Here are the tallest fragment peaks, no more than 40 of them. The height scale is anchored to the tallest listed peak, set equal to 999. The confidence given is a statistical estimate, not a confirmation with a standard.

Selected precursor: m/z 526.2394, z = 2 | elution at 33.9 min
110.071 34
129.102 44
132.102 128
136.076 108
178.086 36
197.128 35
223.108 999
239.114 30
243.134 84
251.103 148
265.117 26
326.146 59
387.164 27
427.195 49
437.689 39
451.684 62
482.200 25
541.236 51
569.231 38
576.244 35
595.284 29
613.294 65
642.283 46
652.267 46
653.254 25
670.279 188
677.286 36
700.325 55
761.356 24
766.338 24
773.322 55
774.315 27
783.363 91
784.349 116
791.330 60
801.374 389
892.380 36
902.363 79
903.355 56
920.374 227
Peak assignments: 132.102 -> y1, 613.294 -> y5, 700.325 -> y6, 801.374 -> y7, 251.103 -> b2, 576.244 -> b5, 677.286 -> b6, 791.330 -> b7, 920.374 -> b8, 243.134 -> y2-H2O, 595.284 -> y5-H2O, 783.363 -> y7-H2O, 784.349 -> y7-NH3, 773.322 -> b7-H2O, 387.164 -> b7-H2O++, 902.363 -> b8-H2O, 903.355 -> b8-NH3, 451.684 -> b8-H2O++, 223.108 -> a2, 892.380 -> a8, 239.114 -> internal HT, 265.117 -> internal YT, 326.146 -> internal TSH, 427.195 -> internal TSHT, 482.200 -> internal HTNE, 110.071 -> immonium H, 136.076 -> immonium Y
Interpretation: SYTSHTNEI 99%
Mods: none | Chemical formula: C44H66N12O18 | Theoretical neutral mass: 1050.4618 Da | Explained intensity: 83% | Backbone bonds with an ion: 7 of 8 | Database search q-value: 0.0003 | Precursor neutral mass: 1050.464 Da

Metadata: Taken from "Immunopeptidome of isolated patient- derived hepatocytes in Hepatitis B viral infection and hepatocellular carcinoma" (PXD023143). Derived from Homo sapiens. Experimental condition: extract: HLA-I bound peptides (immunoprecipitation). There was no protease digestion in this experiment. MS/MS on Orbitrap Fusion Lumos, fragmentation by HCD.